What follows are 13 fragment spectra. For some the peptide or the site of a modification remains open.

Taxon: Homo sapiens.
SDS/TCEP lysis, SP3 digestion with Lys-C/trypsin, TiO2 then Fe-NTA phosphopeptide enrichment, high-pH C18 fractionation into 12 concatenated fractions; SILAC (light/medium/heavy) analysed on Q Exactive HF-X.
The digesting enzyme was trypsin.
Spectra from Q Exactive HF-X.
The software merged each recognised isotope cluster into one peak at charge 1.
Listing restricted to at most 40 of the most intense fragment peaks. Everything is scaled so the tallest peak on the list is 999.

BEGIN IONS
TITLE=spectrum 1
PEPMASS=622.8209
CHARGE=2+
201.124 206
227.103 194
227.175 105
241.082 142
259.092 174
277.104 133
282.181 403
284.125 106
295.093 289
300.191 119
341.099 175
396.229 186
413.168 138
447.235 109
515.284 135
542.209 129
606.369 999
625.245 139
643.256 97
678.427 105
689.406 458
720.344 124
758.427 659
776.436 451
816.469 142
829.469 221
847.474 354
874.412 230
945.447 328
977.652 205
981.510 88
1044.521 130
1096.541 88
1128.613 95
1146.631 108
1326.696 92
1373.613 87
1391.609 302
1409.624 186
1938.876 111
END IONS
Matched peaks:
  396.23 y3 +SQR[+6.0201]
  606.37 y5 +PI
  874.41 y7 +ST[+79.9663]
  945.45 y8 +A
  1044.52 y9 +V
  201.12 b2 +LS
  300.19 b3 +V
  689.41 y6-H3PO4
  776.44 y7-H3PO4
  847.47 y8-H3PO4
  282.18 b3-H2O
First choice: LSVAST[+79.9663]PISQR[+6.0201]
Confidence: firm, 98%
Protein match: Nucleolar and spindle-associated protein 1 (NUSAP1, Q9BXS6)

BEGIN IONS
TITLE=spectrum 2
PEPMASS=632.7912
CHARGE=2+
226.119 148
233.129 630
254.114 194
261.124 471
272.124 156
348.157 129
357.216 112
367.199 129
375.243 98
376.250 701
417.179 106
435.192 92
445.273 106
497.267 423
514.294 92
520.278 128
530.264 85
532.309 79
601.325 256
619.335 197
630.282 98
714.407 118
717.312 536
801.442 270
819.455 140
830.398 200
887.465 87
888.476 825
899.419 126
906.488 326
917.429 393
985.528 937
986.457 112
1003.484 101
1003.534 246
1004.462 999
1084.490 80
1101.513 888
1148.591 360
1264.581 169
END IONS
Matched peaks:
  376.25 y3 +PQK[+4.0251]
  630.28 y5 +SS[+79.9663]
  717.31 y6 +S
  830.40 y7 +I
  917.43 y8 +S
  1004.46 y9 +S
  1101.51 y10 +P
  261.12 b2 +YP
  348.16 b3 +S
  435.19 b4 +S
  445.27 y4-H3PO4
  532.31 y5-H3PO4
  619.34 y6-H3PO4
  819.46 y8-H3PO4
  899.42 y8-H2O
  906.49 y9-H3PO4
  986.46 y9-H2O
  1003.53 y10-H3PO4
  1084.49 y10-NH3
  417.18 b4-H2O
  530.26 b5-H2O
  233.13 a2
  1264.58 p
  226.12 int. PQ
  254.11 int. PSS-H2O
  272.12 int. PSS
First choice: YPSSISSS[+79.9663]PQK[+4.0251]
Confidence: good, 95%
Lower-ranked matches: YPSSISS[+79.9663]SPQK[+4.0251] - speculative, 5%
Positional isomers that this scan does not fully resolve.
Protein match: Ubiquitin-associated protein 2-like (UBAP2L, Q14157)

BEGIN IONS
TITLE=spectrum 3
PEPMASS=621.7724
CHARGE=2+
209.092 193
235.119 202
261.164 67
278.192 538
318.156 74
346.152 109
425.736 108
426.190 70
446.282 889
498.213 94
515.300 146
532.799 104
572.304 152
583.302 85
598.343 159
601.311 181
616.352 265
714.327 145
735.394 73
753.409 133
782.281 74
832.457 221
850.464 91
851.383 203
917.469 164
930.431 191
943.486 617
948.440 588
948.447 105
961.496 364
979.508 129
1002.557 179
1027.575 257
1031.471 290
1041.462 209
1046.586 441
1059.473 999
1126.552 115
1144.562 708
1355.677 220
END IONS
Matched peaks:
  278.19 y2 +PR[+6.0201]
  446.28 y4 +PA
  714.33 y6 +TS[+79.9663]
  851.38 y7 +H
  948.44 y8 +P
  261.16 y2-NH3
  515.30 y5-H3PO4
  616.35 y6-H3PO4
  753.41 y7-H3PO4
  850.46 y8-H3PO4
  930.43 y8-H2O
  425.74 y8-H3PO4^2
  1031.47 y9-H3PO4
First choice: IT[+79.9663]PHTS[+79.9663]PAPR[+6.0201]
Confidence: firm, 98%
Protein match: PAN2-PAN3 deadenylation complex subunit PAN3 (PAN3, Q58A45)

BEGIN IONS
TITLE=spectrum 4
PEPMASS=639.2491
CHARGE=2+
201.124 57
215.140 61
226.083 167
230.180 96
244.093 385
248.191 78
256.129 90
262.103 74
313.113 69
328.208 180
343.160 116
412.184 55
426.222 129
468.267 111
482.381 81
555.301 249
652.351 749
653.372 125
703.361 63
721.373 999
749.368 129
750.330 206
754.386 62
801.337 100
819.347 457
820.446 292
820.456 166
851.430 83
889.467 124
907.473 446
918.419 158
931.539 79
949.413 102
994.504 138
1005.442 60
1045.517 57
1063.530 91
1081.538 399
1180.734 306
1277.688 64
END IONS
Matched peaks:
  328.21 y2 +FR[+6.0201]
  750.33 y6
  262.10 b3 +SSS
  468.27 y4-H2O
  555.30 y5-H3PO4
  652.35 y6-H3PO4
  819.35 y7-H3PO4
  918.42 y8-H3PO4
  1005.44 y9-H3PO4
  244.09 b3-H2O
  343.16 b4-H2O
First choice: SSSVS[+79.9663]PS[+79.9663]ASFR[+6.0201]
Confidence: tentative, 50%
Lower-ranked matches: SSSVS[+79.9663]PSAS[+79.9663]FR[+6.0201] - tentative, 45%
Positional isomers that this scan does not fully resolve.
Protein match: Transducin-like enhancer protein 4 (TLE4, Q04727)

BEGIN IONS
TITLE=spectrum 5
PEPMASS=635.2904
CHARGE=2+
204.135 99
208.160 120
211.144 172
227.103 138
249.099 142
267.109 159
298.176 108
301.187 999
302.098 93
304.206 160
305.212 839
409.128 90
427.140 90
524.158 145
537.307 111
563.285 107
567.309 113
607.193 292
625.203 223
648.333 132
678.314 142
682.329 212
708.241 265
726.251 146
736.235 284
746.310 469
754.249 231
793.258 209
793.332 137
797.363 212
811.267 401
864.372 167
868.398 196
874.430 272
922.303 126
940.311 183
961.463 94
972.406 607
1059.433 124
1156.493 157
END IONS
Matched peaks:
  746.31 y6
  972.41 y8 +PE
  1059.43 y9 +S
  1156.49 y10 +P
  211.14 b2 +LP
  298.18 b3 +S
  648.33 y6-H3PO4
  874.43 y8-H3PO4
  961.46 y9-H3PO4
First choice: LPSPEPSM[+15.9949]S[+79.9663]PK[+4.0251]
Confidence: fair, 70%
Lower-ranked matches: LPSPEPS[+79.9663]M[+15.9949]SPK[+4.0251] - speculative, 10%
Positional isomers that this scan does not fully resolve.
Protein match: Centriolar coiled-coil protein of 110 kDa (CCP110, O43303)

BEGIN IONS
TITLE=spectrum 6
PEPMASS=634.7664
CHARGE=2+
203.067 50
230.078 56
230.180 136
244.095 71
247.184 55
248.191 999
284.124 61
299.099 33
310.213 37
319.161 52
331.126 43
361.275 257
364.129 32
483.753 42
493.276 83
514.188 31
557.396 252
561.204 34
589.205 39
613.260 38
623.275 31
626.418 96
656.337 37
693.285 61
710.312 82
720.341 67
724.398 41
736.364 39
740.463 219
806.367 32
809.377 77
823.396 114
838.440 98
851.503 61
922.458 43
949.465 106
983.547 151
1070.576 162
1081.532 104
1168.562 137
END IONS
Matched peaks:
  720.34 y6
  230.08 b2 +DN
  656.34 y6-CH4SO
  299.10 b3-H2O
First choice: DNSTMGYM[+15.9949]MAK[+4.0251]
Confidence: speculative, 25%
Lower-ranked matches: DNSTMGYMM[+15.9949]AK[+4.0251] - speculative, 25%
Positional isomers that this scan does not fully resolve.

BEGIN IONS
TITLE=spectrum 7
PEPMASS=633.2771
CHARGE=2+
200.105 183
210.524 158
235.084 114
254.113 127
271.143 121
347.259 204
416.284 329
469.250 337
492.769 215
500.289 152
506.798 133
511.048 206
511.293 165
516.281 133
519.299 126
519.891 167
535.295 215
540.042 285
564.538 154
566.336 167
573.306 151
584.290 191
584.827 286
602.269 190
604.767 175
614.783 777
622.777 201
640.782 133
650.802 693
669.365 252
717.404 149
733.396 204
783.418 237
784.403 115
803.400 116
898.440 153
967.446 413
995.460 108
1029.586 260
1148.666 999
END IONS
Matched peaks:
  469.25 y4
  669.37 y6 +SL
  783.42 y7 +N
  898.44 y8 +D
  967.45 y9-H3PO4
  584.29 p-H3PO4^2
First choice: TVS[+79.9663]DNSLSNSR[+6.0201]
Confidence: fair, 65%
Lower-ranked matches: T[+79.9663]VSDNSLSNSR[+6.0201] - speculative, 10%
Positional isomers that this scan does not fully resolve.

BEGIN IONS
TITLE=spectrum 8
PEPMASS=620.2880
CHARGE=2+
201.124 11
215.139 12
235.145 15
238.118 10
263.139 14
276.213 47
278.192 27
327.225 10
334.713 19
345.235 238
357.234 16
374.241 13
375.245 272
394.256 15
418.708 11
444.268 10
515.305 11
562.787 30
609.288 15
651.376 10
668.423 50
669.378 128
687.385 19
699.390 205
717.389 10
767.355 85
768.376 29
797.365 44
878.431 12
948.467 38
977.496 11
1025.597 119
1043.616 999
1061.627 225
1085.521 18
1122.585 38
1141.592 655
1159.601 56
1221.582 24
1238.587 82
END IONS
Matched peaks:
  278.19 y2 +PR[+6.0201]
  375.25 y3 +P
  797.37 y7
  276.21 b2 +R[+6.0201]L
  357.23 y3-H2O
  444.27 y4-H3PO4
  515.31 y5-H3PO4
  699.39 y7-H3PO4
  345.24 b3-H3PO4
  609.29 b5-H2O
  767.36 b7-H3PO4
First choice: R[+6.0201]LS[+79.9663]PSAS[+79.9663]PPR[+6.0201]
Confidence: good, 95%
Protein match: Serine/arginine repetitive matrix protein 1 (SRRM1, Q8IYB3)

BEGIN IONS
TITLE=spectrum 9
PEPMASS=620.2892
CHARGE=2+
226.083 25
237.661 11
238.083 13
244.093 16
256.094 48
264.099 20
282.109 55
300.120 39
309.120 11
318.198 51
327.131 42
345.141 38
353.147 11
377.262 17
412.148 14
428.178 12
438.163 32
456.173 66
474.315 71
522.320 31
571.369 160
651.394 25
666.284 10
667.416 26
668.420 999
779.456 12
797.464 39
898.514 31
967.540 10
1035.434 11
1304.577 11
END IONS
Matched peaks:
  377.26 y3 +PVR[+6.0201]
  474.32 y4 +P
  571.37 y5 +P
  668.42 y6 +P
  797.46 y7 +E
  898.51 y8 +T
  651.39 y6-NH3
  779.46 y7-H2O
  967.54 y9-H3PO4
  244.09 b3-H3PO4
  345.14 b4-H3PO4
First choice: SSS[+79.9663]TEPPPPVR[+6.0201]
Confidence: tentative, 45%
Lower-ranked matches: SS[+79.9663]STEPPPPVR[+6.0201] - speculative, 30%; S[+79.9663]SSTEPPPPVR[+6.0201] - speculative, 25%
Positional isomers that this scan does not fully resolve.
Protein match: Cleavage and polyadenylation specificity factor subunit 7 (CPSF7, Q8N684)

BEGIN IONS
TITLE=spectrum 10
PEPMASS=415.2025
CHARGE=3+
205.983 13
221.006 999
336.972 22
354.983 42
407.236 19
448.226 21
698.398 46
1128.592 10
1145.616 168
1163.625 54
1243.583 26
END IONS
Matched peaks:
  407.24 y3 +PER[+6.0201]
  698.40 y5 +ER[+6.0201]
  448.23 b4-H3PO4
First choice: S[+79.9663]R[+6.0201]SEER[+6.0201]PER[+6.0201]
Confidence: tentative, 45%
Lower-ranked matches: SR[+6.0201]S[+79.9663]EER[+6.0201]PER[+6.0201] - speculative, 20%
Positional isomers that this scan does not fully resolve.

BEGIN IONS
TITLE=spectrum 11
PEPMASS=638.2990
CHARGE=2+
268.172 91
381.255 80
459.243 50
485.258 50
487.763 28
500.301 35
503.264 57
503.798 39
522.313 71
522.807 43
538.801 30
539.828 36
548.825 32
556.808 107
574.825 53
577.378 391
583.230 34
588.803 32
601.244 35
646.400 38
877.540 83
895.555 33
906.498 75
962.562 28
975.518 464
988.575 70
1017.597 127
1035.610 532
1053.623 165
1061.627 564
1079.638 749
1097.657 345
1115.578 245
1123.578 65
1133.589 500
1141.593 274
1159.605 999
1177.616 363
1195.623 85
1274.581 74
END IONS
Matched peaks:
  268.17 y2 +SR[+6.0201]
  381.26 y3 +L
  577.38 y5 +PV
  906.50 y7 +R[+6.0201]S[+79.9663]
  646.40 y6-H3PO4
  895.56 y8-H3PO4
  975.52 y8-H2O
  601.24 b5-H3PO4
First choice: T[+79.9663]TSR[+6.0201]S[+79.9663]PVLSR[+6.0201]
Confidence: tentative, 50%
Lower-ranked matches: TTS[+79.9663]R[+6.0201]S[+79.9663]PVLSR[+6.0201] - speculative, 35%; TT[+79.9663]SR[+6.0201]S[+79.9663]PVLSR[+6.0201] - speculative, 15%
Positional isomers that this scan does not fully resolve.
Protein match: Mitogen-activated protein kinase kinase kinase kinase 4 (MAP4K4, O95819)

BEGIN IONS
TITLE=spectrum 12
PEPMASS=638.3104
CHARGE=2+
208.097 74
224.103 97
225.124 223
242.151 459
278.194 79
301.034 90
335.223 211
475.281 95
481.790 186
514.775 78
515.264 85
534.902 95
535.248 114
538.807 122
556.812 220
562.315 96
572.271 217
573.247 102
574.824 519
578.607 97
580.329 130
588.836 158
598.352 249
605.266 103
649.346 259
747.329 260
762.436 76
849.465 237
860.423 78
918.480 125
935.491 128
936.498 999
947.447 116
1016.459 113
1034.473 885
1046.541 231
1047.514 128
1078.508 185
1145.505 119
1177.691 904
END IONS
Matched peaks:
  335.22 y3 +PSK[+4.0251]
  580.33 y6 +SAS
  747.33 y7 +S[+79.9663]
  860.42 y8 +L
  947.45 y9 +S
  1034.47 y10 +S
  242.15 b2 +IQ
  475.28 y5-H2O
  562.32 y6-H2O
  649.35 y7-H3PO4
  762.44 y8-H3PO4
  849.47 y9-H3PO4
  936.50 y10-H3PO4
  1016.46 y10-H2O
  1145.51 y11-NH3
  573.25 y11-NH3^2
  225.12 b2-NH3
First choice: IQSSLS[+79.9663]SASPSK[+4.0251]
Confidence: tentative, 50%
Lower-ranked matches: IQSSLSSAS[+79.9663]PSK[+4.0251] - tentative, 40%
Positional isomers that this scan does not fully resolve.
Protein match: ORC ubiquitin ligase 1 (OBI1, Q5W0B1)

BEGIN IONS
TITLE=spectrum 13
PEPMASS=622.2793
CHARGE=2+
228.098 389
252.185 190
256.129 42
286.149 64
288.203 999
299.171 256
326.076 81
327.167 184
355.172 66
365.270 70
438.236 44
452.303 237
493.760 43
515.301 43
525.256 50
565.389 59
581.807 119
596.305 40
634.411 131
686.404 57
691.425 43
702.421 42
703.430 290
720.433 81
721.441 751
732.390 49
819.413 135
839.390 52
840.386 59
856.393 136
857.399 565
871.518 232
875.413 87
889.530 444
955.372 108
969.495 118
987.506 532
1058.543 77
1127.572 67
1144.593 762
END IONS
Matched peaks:
  252.19 y2 +TK[+4.0251]
  365.27 y3 +L
  452.30 y4 +S
  565.39 y5 +I
  732.39 y6 +S[+79.9663]
  819.41 y7 +S
  326.08 b3 +SAS[+79.9663]
  634.41 y6-H3PO4
  721.44 y7-H3PO4
  987.51 y9-H3PO4
  1058.54 y10-H3PO4
  228.10 b3-H3PO4
  327.17 b4-H3PO4
First choice: SAS[+79.9663]VSS[+79.9663]ISLTK[+4.0251]
Confidence: fair, 80%
Lower-ranked matches: S[+79.9663]ASVSS[+79.9663]ISLTK[+4.0251] - speculative, 20%
Positional isomers that this scan does not fully resolve.
Protein match: Son of sevenless homolog 1 (SOS1, Q07889)